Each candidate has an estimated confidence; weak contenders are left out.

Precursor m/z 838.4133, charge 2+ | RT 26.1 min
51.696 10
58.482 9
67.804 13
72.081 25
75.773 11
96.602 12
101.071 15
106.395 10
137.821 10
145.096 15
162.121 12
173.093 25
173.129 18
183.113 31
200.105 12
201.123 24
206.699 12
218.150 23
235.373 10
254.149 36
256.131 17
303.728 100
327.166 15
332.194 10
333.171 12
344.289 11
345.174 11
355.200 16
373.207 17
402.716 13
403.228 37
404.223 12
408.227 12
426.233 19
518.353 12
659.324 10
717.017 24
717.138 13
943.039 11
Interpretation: VTATAQSQSDNAVANAK
Reliability: 90%
Other possibilities: none in contention
PTMs: none
Precursor mass error: -3.1 ppm
Backbone bonds with an ion: 6 of 16
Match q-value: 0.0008
Protein match: Exopolysaccharide export protein/domain GumC/Wzc1 (GumC) (R53137_KAKDMLNK_00104, A0ABN9YNG7)
Protein positions: 1594-1610
Protein's organism: Fructobacillus tropaeoli
Precursor neutral mass: 1674.812 Da
Order not fixed by the main ion series: V1-T2, A3-T4, A5-S7, Q8-V13, A16-K17
Fragment annotation: [(218.150, "y2+"), (332.194, "y3+"), (403.228, "y4+"), (201.123, "b2+"), (373.207, "b4+"), (659.324, "b7+"), (183.113, "b2-H2O+"), (254.149, "b3-H2O+"), (355.200, "b4-H2O+"), (426.233, "b5-H2O+"), (173.129, "a2+"), (345.174, "int. TATA"), (72.081, "immonium V"), (101.071, "immonium Q")]

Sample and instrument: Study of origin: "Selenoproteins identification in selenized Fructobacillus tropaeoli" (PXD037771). Organism(s): Fructobacillus tropaeoli. Sample details: strain: CRL 2034; material: cell-free extract; medium: MRSf; time: 24 h growth; extract: size-exclusion chromatography selenium peak fraction, trypsin digest. Proteolysis was carried out with trypsin. Fragmentation was carried out by HCD, with Q Exactive HF as the instrument.